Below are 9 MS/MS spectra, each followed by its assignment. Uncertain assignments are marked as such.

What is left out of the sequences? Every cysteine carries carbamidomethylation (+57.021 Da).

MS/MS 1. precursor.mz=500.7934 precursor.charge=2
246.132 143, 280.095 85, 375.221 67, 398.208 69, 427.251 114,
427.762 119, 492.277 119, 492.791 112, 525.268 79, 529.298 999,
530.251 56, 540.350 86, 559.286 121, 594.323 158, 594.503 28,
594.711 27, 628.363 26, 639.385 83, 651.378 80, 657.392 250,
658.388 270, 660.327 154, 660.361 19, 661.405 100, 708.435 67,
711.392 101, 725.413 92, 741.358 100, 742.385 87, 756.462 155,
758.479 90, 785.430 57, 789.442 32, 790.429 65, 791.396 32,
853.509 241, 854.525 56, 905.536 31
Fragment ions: y3+ = 375.221; precursor-NH3++ = 492.277; y5+ = 529.298; PVKPGD internal = 594.323; y6-H2O+ = 639.385; y6+ = 657.392; y7+ = 756.462; y8+ = 853.509
Possible peptides:
1. FPVKPGDLK (0.90)
Intensity explained: 45%; Backbone bonds with an ion: 5 of 8; Protein match: Cullin-4A (Cul4a, Q3TCH7); Location: 725-733

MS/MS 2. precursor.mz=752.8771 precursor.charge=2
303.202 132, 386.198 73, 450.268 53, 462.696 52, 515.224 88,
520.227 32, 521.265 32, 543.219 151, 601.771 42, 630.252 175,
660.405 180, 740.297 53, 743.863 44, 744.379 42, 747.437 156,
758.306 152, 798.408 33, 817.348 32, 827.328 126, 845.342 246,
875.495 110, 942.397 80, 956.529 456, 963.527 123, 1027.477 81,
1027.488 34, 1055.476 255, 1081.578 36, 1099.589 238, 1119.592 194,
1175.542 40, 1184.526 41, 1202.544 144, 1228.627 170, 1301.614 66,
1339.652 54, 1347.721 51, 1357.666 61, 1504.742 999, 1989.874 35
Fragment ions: no assignments
Possible peptides: unknown

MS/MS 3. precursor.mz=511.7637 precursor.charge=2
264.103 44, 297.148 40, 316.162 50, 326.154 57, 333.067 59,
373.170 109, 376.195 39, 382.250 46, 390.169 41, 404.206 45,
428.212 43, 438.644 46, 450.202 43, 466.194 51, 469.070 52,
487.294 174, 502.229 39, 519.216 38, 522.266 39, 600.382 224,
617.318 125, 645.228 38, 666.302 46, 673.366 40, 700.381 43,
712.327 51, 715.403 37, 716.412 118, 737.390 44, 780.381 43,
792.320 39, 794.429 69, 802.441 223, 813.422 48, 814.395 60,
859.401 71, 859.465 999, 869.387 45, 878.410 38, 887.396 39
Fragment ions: GSDL internal = 373.170; DLQA internal = 428.212; y4+ = 487.294; y5+ = 600.382; y6+ = 715.403; y7+ = 802.441; y8+ = 859.465
Possible peptides:
1. YGSDLQAIR (0.95)
Intensity explained: 52%; Backbone bonds with an ion: 5 of 8; Protein match: Dynein axonemal heavy chain 17 (Dnah17, Q69Z23); Location: 3440-3448

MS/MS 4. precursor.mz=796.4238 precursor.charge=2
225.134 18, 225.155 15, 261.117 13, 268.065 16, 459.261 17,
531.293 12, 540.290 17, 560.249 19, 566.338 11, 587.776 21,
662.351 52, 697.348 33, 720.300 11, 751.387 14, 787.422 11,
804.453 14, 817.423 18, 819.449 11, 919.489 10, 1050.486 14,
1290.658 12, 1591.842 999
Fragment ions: no assignments
Possible peptides: none found

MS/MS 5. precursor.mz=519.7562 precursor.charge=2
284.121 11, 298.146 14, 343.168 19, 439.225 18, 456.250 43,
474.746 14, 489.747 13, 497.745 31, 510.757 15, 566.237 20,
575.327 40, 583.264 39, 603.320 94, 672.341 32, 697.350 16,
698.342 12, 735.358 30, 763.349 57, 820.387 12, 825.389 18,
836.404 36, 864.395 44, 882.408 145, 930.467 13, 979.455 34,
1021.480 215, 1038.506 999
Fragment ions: b3+ = 343.168; b4-NH3+ = 439.225; b4+ = 456.250; precursor-H2O++ = 510.757; y4-NH3+ = 566.237; a5+ = 575.327; y4+ = 583.264; b5+ = 603.320; a6+ = 735.358; b6+ = 763.349; y6+ = 825.389; a7+ = 836.404; b7+ = 864.395; y7+ = 882.408; precursor+ = 1038.506
Possible peptides:
1. RGEIFCTR (0.99)
Intensity explained: 80%; Backbone bonds with an ion: 7 of 7; Protein match: Serine peptidase inhibitor, Kazal type 5 (Spink5, Q148R4); Location: 569-576

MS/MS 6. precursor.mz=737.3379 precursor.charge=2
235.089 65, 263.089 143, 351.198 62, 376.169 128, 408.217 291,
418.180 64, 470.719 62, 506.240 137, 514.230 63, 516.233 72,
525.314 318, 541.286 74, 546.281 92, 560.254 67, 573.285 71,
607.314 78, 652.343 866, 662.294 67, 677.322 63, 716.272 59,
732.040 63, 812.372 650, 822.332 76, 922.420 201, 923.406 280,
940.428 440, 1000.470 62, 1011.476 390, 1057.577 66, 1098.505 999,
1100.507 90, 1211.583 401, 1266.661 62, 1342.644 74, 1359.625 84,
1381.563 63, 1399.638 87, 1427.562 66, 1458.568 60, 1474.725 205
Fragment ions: no assignments
Possible peptides: no reliable match

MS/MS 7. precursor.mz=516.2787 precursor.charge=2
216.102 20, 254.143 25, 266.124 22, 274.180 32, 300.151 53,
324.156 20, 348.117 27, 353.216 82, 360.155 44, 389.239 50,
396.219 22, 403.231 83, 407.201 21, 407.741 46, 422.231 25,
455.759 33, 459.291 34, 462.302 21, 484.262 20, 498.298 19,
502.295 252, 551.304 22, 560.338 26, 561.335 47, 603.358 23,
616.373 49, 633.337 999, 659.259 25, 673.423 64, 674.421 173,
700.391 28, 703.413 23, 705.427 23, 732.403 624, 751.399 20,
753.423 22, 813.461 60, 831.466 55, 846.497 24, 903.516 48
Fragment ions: b3+ = 300.151; MVE internal = 360.155; y3+ = 403.231; y4+ = 502.295; y5+ = 633.337; y6+ = 732.403
Possible peptides:
1. EGLVMVEVR (0.80)

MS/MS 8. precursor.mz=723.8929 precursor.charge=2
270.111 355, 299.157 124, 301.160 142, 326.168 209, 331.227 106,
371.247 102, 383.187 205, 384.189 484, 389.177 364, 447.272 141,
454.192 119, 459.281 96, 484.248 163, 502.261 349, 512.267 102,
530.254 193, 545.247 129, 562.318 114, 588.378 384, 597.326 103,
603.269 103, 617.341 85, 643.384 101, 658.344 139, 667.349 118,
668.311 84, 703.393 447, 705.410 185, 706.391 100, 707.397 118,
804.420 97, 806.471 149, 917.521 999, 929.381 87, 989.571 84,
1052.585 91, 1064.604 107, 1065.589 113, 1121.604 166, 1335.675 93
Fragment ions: b3+ = 326.168; b4+ = 383.187; b5+ = 484.248; y9+ = 1064.604; y10+ = 1121.604
Possible peptides:
1. VPEGTDLPVRAHR (0.35)

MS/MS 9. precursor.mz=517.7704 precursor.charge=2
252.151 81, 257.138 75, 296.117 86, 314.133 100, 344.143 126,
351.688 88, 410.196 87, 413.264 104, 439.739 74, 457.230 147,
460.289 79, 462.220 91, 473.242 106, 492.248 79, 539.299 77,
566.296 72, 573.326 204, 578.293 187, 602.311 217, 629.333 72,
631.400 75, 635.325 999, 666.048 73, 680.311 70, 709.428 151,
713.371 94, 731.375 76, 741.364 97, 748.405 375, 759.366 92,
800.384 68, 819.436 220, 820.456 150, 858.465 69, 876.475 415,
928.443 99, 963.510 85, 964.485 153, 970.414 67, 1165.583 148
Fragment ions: b6+ = 457.230; y9-H2O++ = 473.242; y4+ = 578.293; y5+ = 635.325; a8+ = 713.371; y6-NH3+ = 731.375; b8+ = 741.364; y6+ = 748.405; y7+ = 819.436; y8+ = 876.475; y9+ = 963.510
Possible peptides:
1. ASGALGHFFK (0.95)
Intensity explained: 49%; Backbone bonds with an ion: 7 of 9; Protein match: Golgi associated RAB2 interactor family member 5B (Garin5b, L7N480); Location: 451-460

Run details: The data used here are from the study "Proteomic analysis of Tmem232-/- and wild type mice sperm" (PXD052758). The specimen is from Mus musculus. Protease used: trypsin. Data were collected on timsTOF Pro. Multiply charged fragments may be listed at their singly charged m/z, since the data were charge-deconvoluted.